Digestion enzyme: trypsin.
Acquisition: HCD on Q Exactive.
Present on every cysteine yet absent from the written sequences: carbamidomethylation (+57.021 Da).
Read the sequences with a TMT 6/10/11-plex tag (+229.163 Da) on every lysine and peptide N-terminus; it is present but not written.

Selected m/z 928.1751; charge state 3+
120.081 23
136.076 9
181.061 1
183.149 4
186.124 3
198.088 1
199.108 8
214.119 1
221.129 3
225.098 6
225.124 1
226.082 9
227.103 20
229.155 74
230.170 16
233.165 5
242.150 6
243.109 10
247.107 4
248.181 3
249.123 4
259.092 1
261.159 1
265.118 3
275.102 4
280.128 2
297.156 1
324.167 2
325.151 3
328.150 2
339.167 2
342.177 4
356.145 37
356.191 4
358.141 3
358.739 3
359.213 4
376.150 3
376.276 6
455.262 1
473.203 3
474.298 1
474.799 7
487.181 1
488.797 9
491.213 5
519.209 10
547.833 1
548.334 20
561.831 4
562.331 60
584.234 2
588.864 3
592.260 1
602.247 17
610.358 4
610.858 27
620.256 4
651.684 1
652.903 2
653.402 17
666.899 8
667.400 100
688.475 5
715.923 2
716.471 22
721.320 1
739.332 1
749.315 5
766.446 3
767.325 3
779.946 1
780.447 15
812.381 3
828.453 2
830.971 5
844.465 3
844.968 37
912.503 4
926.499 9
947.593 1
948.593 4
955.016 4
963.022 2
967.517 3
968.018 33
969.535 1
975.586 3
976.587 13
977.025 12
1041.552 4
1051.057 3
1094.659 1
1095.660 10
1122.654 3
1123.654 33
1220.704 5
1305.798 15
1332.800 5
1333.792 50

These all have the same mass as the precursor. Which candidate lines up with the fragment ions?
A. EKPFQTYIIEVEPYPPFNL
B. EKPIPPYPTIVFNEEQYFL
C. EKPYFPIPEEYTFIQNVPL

C
Matches among the b and y ions: 3 for A, 3 for B and 17 for C.

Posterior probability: 99%
Identified fragments: 120.081 imm. F; 136.076 imm. Y; 186.124 internal-NV-CO; 199.108 internal-PE-CO; 214.119 internal-NV; 221.129 internal-TF-CO; 227.103 internal-PE; 229.155 y2+; 230.170 cleaved tag; 233.165 internal-FI-CO; 242.150 internal-IQ; 243.109 internal-QN; 247.107 internal-YT-H2O; 249.123 internal-TF; 259.092 internal-EE; 261.159 internal-FI; 265.118 internal-YT; 342.177 internal-QNV; 356.145 internal-PEE; 356.191 internal-IQN; 358.739 b2++; 359.213 b1+; 455.262 internal-FPIP; 488.797 b4++; 519.209 internal-PEEY; 562.331 b5++; 610.858 b6++; 620.256 internal-PEEYT; 667.400 b7++; 688.475 a2+; 715.923 b8++; 716.471 b2+; 767.325 internal-PEEYTF; 780.447 b9++; 844.968 b10++; 926.499 b11++; 948.593 a4+; 968.018 b12-H2O++; 976.587 b4+; 977.025 b12++; 1041.552 b13-H2O++; 1095.660 a5+; 1123.654 b5+; 1220.704 b6+; 1305.798 a7+; 1333.792 b7+